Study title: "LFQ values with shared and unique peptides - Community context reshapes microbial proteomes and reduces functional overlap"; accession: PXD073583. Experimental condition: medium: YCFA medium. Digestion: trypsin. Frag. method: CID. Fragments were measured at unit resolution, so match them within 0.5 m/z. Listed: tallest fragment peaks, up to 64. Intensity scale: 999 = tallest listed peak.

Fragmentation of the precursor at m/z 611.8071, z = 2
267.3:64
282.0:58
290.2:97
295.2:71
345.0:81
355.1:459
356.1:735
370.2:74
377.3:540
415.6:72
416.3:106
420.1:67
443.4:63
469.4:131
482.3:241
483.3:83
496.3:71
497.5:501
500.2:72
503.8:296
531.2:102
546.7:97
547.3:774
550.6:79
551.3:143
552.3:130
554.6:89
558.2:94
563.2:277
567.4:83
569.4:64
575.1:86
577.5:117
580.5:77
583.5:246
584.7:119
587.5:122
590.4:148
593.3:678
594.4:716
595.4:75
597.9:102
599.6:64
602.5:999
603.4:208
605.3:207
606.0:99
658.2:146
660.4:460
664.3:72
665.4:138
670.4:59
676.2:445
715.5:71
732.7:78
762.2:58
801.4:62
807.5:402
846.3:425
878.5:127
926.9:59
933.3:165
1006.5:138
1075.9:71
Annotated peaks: 290.2 -> y2; 345.0 -> b3; 377.3 -> y3; 416.3 -> b4; 503.8 -> y9^2+; 547.3 -> y5; 563.2 -> b5; 602.5 -> precursor-18^2+; 658.2 -> b6-18; 660.4 -> y6; 676.2 -> b6; 715.5 -> b7-18; 807.5 -> y7; 846.3 -> b8; 878.5 -> y8; 933.3 -> b9; 1006.5 -> y9
Candidate: TDQAFIGISDR (confidence 99%)
Chemical formula: C52H83N15O19
Monoisotopic mass: 1221.5990 Da
Precursor error: +0.6 ppm
Intensity explained: 43%
Bonds covered: 7 of 10
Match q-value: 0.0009
Source protein: TldD protein (SAMN02745229_00647, A0A1M5TXM7)
Species: Butyrivibrio fibrisolvens
Order taken from the database: T1-D2, G7-I8, D10-R11